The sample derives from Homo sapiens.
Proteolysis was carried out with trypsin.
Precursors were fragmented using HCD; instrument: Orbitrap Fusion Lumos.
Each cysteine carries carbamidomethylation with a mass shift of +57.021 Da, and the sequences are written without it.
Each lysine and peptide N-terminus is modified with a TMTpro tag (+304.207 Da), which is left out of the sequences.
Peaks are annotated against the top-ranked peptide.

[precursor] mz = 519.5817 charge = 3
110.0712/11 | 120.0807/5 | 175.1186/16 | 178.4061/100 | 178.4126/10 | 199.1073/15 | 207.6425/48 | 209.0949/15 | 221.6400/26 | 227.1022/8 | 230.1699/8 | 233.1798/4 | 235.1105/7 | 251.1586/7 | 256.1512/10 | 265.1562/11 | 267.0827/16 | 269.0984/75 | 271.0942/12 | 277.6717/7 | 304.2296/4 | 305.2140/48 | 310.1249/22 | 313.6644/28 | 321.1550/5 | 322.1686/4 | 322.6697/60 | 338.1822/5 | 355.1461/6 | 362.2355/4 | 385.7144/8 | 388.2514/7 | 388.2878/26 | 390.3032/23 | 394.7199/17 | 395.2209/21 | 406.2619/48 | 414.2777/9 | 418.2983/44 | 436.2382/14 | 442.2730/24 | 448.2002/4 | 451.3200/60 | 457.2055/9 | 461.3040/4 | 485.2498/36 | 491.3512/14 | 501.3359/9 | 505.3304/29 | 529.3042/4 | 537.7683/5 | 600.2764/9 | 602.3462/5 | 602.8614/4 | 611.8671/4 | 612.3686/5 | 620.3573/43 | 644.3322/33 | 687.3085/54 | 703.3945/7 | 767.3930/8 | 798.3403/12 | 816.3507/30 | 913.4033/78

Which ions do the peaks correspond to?
175.1186 y1 +R; 338.1822 y2 +Y; 485.2498 y3 +F; 600.2764 y4 +D; 687.3085 y5 +S; 816.3507 y6 +E; 913.4033 y7 +P; 457.2055 y7^2+; 442.2730 b1 +H; 221.6400 b1^2+; 529.3042 b2 +S; 265.1562 b2^2+; 644.3322 b3 +D; 322.6697 b3^2+; 321.1550 y2-17; 798.3403 y6-18; 448.2002 y7-18^2+; 256.1512 b2-18^2+; 313.6644 b3-18^2+; 414.2777 a1; 110.0712 immonium H; 120.0807 immonium F; 305.2140 intact tag

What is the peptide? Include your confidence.
HSDPESDFYR [firm, 99%]

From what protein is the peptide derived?
STAGA complex 65 subunit gamma (SUPT7L, O94864), residues 131 to 140.

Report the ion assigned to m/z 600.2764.
Identity of m/z 600.2764: y4 - the last 4 residues (DFYR), charge 1+.